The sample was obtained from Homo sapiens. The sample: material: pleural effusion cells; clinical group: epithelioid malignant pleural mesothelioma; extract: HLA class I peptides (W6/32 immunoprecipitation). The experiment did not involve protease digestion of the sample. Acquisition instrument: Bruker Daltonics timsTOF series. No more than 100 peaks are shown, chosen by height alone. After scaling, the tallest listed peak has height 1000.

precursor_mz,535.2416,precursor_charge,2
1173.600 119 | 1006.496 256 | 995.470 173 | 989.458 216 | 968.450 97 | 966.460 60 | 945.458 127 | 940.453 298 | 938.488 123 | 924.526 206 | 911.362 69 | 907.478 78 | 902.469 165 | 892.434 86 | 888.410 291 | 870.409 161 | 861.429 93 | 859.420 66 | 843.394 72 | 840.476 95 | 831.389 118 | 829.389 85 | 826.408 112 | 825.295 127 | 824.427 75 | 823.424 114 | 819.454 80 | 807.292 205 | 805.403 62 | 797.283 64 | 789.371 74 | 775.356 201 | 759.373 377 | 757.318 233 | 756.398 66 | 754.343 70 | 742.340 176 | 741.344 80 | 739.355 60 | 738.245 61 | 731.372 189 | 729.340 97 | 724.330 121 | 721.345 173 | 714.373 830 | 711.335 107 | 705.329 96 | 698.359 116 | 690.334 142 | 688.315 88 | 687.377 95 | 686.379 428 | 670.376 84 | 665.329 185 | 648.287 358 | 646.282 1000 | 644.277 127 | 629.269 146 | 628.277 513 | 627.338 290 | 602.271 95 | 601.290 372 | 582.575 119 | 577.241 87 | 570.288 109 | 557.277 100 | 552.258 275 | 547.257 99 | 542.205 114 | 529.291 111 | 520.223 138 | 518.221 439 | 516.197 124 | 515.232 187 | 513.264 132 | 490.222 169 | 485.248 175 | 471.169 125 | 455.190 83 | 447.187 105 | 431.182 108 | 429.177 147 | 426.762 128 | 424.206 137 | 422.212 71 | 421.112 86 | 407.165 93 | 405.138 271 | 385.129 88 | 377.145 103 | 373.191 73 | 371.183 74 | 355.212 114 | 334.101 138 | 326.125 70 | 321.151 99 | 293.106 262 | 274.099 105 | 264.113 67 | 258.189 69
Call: ASDMLQLEY
Estimated probability: 0.99
Elemental formula: C46H72N10O17S
Calculated mass: 1068.4798 Da
Precursor error: -10.4 ppm
Matched intensity: 33%
Order taken from the database: A1-D3
Explained peaks:
  424.21 y3
  552.26 y4
  665.33 y5
  274.10 b3
  405.14 b4
  518.22 b5
  646.28 b6
  759.37 b7
  888.41 b8
  293.11 y2-H2O
  628.28 b6-H2O
  629.27 b6-NH3
  741.34 b7-H2O
  742.34 b7-NH3
  870.41 b8-H2O
  377.15 a4
  490.22 a5
  731.37 a7
  334.10 internal SDM
  371.18 internal QLE
  373.19 internal MLQ
  447.19 internal SDML